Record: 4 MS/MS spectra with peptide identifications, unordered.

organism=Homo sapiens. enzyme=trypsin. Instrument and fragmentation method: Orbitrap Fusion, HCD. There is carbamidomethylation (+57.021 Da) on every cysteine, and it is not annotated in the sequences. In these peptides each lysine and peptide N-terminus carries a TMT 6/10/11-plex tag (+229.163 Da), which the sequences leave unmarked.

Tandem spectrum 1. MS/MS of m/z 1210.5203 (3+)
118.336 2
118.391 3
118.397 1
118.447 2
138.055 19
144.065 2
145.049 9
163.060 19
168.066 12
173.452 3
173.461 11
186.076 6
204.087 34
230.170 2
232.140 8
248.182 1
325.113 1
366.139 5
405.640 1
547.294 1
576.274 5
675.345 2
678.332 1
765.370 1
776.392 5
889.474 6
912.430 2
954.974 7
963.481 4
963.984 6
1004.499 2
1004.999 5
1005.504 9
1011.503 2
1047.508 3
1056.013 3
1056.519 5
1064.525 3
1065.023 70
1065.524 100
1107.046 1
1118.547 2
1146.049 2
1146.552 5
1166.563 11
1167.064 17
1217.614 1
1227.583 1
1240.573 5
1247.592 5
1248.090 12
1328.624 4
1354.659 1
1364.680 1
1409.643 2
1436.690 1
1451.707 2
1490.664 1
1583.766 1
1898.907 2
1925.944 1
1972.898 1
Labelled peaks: 232.140 -> y2 +GR, 576.274 -> y5 +TQD, 675.345 -> y6 +V, 776.392 -> y7 +T, 889.474 -> y8 +L, 1004.499 -> y9 +D, 1118.547 -> y10 +N, 1217.614 -> y11 +V, 1364.680 -> y12 +F, 1451.707 -> y13 +S, 138.055 -> oxonium HexNAc fragment, 144.065 -> oxonium HexNAc fragment, 168.066 -> oxonium HexNAc-2H2O, 186.076 -> oxonium HexNAc-H2O, 204.087 -> oxonium HexNAc, 366.139 -> oxonium HexHexNAc, 963.481 -> Y0(2+), 1065.023 -> Y1(2+), 1166.563 -> Y2(2+), 1247.592 -> Y3(2+), 1328.624 -> Y4(2+), 1409.643 -> Y5(2+), 1925.944 -> Y0, 230.170 -> tag ion, 963.984 -> Y0(2+) 13C, 1005.504 -> y9 13C, 1065.524 -> Y1(2+) 13C, 1167.064 -> Y2(2+) 13C, 1248.090 -> Y3(2+) 13C
Leading candidate: N(HexNAc2Hex8)MSFVNDLTVTQDGR with an M+1 precursor (90%)
Chemical formula: C142[13C]4H239N24[15N]O78S | Share of listed intensity explained: 77% | Organism: Homo sapiens | Observed mass: 3628.539 Da (M+1 peak)

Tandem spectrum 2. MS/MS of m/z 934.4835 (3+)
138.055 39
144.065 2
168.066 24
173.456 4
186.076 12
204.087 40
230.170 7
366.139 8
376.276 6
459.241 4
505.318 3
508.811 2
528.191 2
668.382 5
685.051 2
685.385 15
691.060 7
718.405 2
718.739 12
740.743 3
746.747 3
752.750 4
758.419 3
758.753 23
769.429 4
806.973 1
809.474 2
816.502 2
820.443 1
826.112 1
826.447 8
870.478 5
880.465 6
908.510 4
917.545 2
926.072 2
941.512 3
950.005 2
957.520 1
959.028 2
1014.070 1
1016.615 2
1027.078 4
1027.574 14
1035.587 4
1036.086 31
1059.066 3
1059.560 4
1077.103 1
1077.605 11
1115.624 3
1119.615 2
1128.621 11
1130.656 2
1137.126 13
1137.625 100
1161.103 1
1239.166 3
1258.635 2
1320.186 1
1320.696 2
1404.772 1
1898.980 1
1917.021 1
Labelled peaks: 376.276 -> y1 +K, 505.318 -> y2 +E, 668.382 -> y3 +Y, 769.429 -> y4 +T, 870.478 -> y5 +T, 941.512 -> y6 +A, 806.973 -> y10(2+), 459.241 -> b2 +ND, 816.502 -> b3 +K, 917.545 -> b4 +T, 1016.615 -> b5 +V, 508.811 -> b5(2+), 1130.656 -> b6 +N, 138.055 -> oxonium HexNAc fragment, 144.065 -> oxonium HexNAc fragment, 168.066 -> oxonium HexNAc-2H2O, 186.076 -> oxonium HexNAc-H2O, 204.087 -> oxonium HexNAc, 366.139 -> oxonium HexHexNAc, 528.191 -> oxonium Hex2HexNAc, 691.060 -> Y0(3+), 758.753 -> Y1(3+), 826.447 -> Y2(3+), 880.465 -> Y3(3+), 1036.086 -> Y0(2+), 1137.625 -> Y1(2+), 1239.166 -> Y2(2+), 1320.186 -> Y3(2+), 230.170 -> tag ion, 1320.696 -> Y3(2+) 13C
Leading candidate: NDKTVN(HexNAc2Hex2)ATTYEK (90%)
Chemical formula: C110[13C]12H200N21[15N]3O49 | Share of listed intensity explained: 71% | Organism: Homo sapiens | Observed mass: 2800.429 Da

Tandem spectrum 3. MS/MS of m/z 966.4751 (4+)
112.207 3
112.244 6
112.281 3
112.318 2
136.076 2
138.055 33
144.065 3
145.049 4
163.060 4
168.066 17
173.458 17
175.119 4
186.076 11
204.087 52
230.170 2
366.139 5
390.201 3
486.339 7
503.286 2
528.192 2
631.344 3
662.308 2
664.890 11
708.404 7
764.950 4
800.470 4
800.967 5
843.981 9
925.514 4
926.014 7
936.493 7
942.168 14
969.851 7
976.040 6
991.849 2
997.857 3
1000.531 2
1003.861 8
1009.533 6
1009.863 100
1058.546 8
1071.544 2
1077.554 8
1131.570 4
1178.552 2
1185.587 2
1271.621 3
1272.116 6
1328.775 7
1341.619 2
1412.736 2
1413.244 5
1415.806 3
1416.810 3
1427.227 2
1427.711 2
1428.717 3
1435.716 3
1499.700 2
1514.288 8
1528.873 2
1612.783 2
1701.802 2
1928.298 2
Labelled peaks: 175.119 -> y1 +R, 486.339 -> y4 +VVL, 1328.775 -> y10, 664.890 -> y10(2+), 1415.806 -> y11 +S, 708.404 -> y11(2+), 764.950 -> y12(2+) +L, 800.470 -> y13(2+) +A, 843.981 -> y14(2+) +S, 925.514 -> y15(2+) +Y, 976.040 -> y16(2+) +T, 390.201 -> b1 +C, 503.286 -> b2 +L, 631.344 -> b3 +Q, 138.055 -> oxonium HexNAc fragment, 144.065 -> oxonium HexNAc fragment, 168.066 -> oxonium HexNAc-2H2O, 186.076 -> oxonium HexNAc-H2O, 204.087 -> oxonium HexNAc, 366.139 -> oxonium HexHexNAc, 528.192 -> oxonium Hex2HexNAc, 942.168 -> Y0(3+), 1009.863 -> Y1(3+), 1058.546 -> Y1+Fuc(3+), 1077.554 -> Y2(3+), 1131.570 -> Y3(3+), 1185.587 -> Y4(3+), 1514.288 -> Y1(2+), 136.076 -> Y immonium, 230.170 -> tag ion, 800.967 -> y13(2+) 13C, 926.014 -> y15(2+) 13C, 1416.810 -> y11 13C
Leading candidate: CLQN(HexNAc2Hex3Fuc1)ETYSALSPGKSEDVVLR (90%)
Chemical formula: C156[13C]8H270N32[15N]2O69S | Share of listed intensity explained: 76% | Organism: Homo sapiens | Observed mass: 3861.871 Da

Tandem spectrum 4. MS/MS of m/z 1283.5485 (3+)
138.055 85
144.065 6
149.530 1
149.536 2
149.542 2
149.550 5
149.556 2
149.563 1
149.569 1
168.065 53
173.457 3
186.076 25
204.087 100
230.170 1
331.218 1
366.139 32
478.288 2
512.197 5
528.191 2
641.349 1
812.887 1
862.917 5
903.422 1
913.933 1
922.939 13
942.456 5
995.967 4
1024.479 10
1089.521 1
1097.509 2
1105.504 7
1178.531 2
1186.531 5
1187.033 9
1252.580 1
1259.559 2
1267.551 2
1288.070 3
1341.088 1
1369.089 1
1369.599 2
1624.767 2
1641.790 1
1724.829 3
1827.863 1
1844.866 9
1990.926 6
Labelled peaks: 331.218 -> b1 +T, 478.288 -> b2 +F, 641.349 -> b3 +Y, 942.456 -> b5 +WD, 1089.521 -> b6 +F, 1252.580 -> b7 +Y, 138.055 -> oxonium HexNAc fragment, 144.065 -> oxonium HexNAc fragment, 168.065 -> oxonium HexNAc-2H2O, 186.076 -> oxonium HexNAc-H2O, 204.087 -> oxonium HexNAc, 366.139 -> oxonium HexHexNAc, 512.197 -> oxonium HexHexNAcFuc, 528.191 -> oxonium Hex2HexNAc, 922.939 -> Y1(2+), 995.967 -> Y1+Fuc(2+), 1024.479 -> Y2(2+), 1097.509 -> Y2+Fuc(2+), 1105.504 -> Y3(2+), 1186.531 -> Y4(2+), 1267.551 -> Y5(2+), 1641.790 -> Y0, 1844.866 -> Y1, 1990.926 -> Y1+Fuc, 230.170 -> tag ion, 1187.033 -> Y4(2+) 13C
Leading candidate: TFYWDFYTNR carrying about 2206 Da of N-glycan of unsettled composition, taking the precursor as the M+1 isotope peak (90%)
Observed mass: 3847.624 Da